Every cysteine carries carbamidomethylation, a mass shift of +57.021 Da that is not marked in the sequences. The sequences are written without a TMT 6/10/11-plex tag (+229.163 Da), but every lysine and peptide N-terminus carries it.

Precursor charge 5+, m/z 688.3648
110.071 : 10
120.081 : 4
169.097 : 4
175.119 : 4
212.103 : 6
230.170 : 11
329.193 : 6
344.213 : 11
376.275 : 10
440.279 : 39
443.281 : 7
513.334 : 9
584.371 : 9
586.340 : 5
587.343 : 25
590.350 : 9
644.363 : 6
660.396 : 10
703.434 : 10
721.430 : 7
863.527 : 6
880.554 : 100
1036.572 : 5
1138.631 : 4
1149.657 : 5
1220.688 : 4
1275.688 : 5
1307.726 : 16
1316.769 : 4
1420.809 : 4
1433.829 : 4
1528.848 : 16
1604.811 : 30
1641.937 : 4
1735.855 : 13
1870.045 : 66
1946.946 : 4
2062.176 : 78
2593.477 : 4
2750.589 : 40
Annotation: 376.275 -> y1 +K | 513.334 -> y2 +H | 584.371 -> y3 +A | 721.430 -> y4 +H | 1036.572 -> y7 +SDL | 1149.657 -> y8 +L | 1220.688 -> y9 +A | 1307.726 -> y10 +S | 1420.809 -> y11 +L | 586.340 -> b4 | 1138.631 -> b10 | 1275.688 -> b11 +H | 1604.811 -> b14 +VDD | 1735.855 -> b15 +M | 1946.946 -> b17 +PN | 110.071 -> H immonium | 230.170 -> tag ion
Candidate: VADALTN(-nh3)AVAHVDDMPNALSALSDLHAHK
Confidence in the match: 65%
Other candidates: nothing close
Observed mass: 3436.788 Da

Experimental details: Organism: Homo sapiens. Sample conditions: material: esophageal biopsy; multiplexed: Barrett's esophagus, paired adjacent normal and non-Barrett's control biopsies. The enzyme used for digestion was trypsin. Instrument of acquisition: Q Exactive HF-X. Processing: isotope clusters collapsed and converted to charge 1; other peaks left as measured.